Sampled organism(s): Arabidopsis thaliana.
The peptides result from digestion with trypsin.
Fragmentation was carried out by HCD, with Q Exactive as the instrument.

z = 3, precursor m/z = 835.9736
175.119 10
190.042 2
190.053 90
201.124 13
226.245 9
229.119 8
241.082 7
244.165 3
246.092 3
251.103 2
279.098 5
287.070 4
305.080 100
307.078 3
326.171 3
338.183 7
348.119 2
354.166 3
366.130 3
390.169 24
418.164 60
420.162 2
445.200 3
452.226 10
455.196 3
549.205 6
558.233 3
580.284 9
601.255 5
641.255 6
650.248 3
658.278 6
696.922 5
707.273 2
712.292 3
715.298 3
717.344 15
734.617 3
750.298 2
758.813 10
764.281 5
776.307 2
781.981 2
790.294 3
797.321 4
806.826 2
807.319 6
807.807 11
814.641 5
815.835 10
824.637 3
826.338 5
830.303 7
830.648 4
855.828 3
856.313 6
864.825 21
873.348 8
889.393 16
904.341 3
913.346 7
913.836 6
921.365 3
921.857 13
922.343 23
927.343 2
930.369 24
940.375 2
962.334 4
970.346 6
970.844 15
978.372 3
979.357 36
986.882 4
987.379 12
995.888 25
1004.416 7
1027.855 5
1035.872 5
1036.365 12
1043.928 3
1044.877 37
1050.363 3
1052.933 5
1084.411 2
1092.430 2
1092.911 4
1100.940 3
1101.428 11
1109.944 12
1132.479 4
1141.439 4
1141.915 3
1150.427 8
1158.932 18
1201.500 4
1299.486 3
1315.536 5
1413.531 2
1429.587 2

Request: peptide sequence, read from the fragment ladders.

With m/z 835.9736 and charge 3+, the precursor has a neutral mass of 2504.899 Da.

Stepping through the y ions from the C-terminus, beginning from water plus a proton (19.018):
y1 175.119: +156.101 = R
y2 338.183: +163.064 = Y
y3 452.226: +114.043 = N
y4 580.284: +128.058 = Q
y5 717.344: +137.060 = H
y7 889.393: +172.049 = perhaps D + G (order unknown)
y8 1004.416: +115.023 = D
y9 1132.479: +128.063 = Q
y10 1299.486: +167.007 = S(+79.97)
y11 1413.531: +114.045 = N
MH+ exceeds the last y ion by 1092.38, corresponding to a gap, left open

With a proton (1.007) as the starting point, the b ladder from the N-terminus reads:
b1 190.053: +189.046 = M(+15.99) with the terminal +42.01
b2 305.080: +115.027 = D
b3 418.164: +113.084 = L/I
b4 549.205: +131.041 = M
b(n) 979.357: +430.152 = a gap, left open

The complement of y 1413.531 lies 114.03 from b 979.357: N

So far the sequence reads [Acetyl]-M[Oxidation]DLM[430.152]NNS[Phospho]QD[172.049]HQNYR, with masses in place of the unread parts. Leu and Ile weigh the same, so both are written L.

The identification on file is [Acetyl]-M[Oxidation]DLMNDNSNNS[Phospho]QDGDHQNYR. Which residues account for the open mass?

430.152 = NDNS (calculated 430.145)
172.049 = GD (calculated 172.048)
The peptide's calculated mass is 2504.896 Da.

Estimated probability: 99%
Peak labels: 175.119 (y1+), 338.183 (y2+), 452.226 (y3+), 580.284 (y4+), 717.344 (y5+), 889.393 (y7+), 445.200 (y7++), 1004.416 (y8+), 1132.479 (y9+), 1299.486 (y10+), 650.248 (y10++), 1413.531 (y11+), 707.273 (y11++), 764.281 (y12++), 807.807 (y13++), 864.825 (y14++), 922.343 (y15++), 1044.877 (y17++), 696.922 (y17+++), 1101.428 (y18++), 734.617 (y18+++), 1158.932 (y19++), 190.053 (b1+), 305.080 (b2+), 418.164 (b3+), 549.205 (b4+), 979.357 (b8+), 1027.855 (b17++), 558.233 (y9-NH3++), 1201.500 (y10-H3PO4+), 601.255 (y10-H3PO4++), 1315.536 (y11-H3PO4+), 658.278 (y11-H3PO4++), 1429.587 (y12-H3PO4+), 715.298 (y12-H3PO4++), 758.813 (y13-H3PO4++), 815.835 (y14-H3PO4++), 855.828 (y14-H2O++), 856.313 (y14-NH3++), 873.348 (y15-H3PO4++), 930.369 (y16-H3PO4++), 970.346 (y16-H2O++), 970.844 (y16-NH3++), 995.888 (y17-H3PO4++), 1036.365 (y17-NH3++), 1092.911 (y18-NH3++), 1109.944 (y19-H3PO4++), 1150.427 (y19-NH3++), 241.082 (b2-CH4SO+), 287.070 (b2-H2O+), 354.166 (b3-CH4SO+), 962.334 (b8-NH3+), 1035.872 (b18-H3PO4++), 390.169 (a3+), 814.641 (p-CH4SO+++), 830.303 (p-NH3+++), 201.124 (internal DL-CO), 229.119 (internal DL), 246.092 (internal MN)